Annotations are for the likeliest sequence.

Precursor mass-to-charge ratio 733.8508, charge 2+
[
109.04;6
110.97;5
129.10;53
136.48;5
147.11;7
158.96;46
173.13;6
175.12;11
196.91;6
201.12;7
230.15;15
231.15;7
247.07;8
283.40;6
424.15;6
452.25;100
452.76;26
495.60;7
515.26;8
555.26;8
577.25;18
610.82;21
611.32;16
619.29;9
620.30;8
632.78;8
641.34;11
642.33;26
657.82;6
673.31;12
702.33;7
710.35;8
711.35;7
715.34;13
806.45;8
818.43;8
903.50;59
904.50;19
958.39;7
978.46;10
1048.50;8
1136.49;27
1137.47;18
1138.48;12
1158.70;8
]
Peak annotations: no assignments
Potential peptides: unknown

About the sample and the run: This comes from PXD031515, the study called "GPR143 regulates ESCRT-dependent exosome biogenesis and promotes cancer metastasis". Sampled organism(s): Homo sapiens. Spectrometer: Q Exactive. Expect fragment mass errors of up to 0.5 m/z.